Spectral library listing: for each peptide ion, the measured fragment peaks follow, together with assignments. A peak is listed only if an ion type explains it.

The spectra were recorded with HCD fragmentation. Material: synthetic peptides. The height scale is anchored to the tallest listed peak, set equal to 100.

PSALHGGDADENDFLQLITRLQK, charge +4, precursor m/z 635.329
mz:631.33 int:100 precursor-NH3++++ iso1
mz:631.08 int:82 precursor-NH3++++
mz:814.42 int:61 y_22+++
mz:640.26 int:55 b_13++
mz:630.82 int:54 precursor-H2O++++
mz:120.08 int:36 immonium F
mz:785.41 int:35 y_21+++
mz:129.10 int:24 y_1-H2O
mz:253.64 int:22 b_5++
mz:866.97 int:22 y_14++
mz:745.43 int:22 y_12++ iso1
mz:713.80 int:21 b_14++
mz:1017.01 int:20 y_18++
mz:744.94 int:20 y_12++
mz:368.18 int:19 b_8++
mz:461.21 int:17 b_10++
mz:630.38 int:15 y_10++
mz:902.48 int:13 y_15++
mz:834.37 int:12 b_16++
mz:525.72 int:12 b_11++
mz:282.15 int:11 b_6++
mz:147.11 int:10 y_1
mz:645.40 int:10 y_5
Assignment confidence: 99%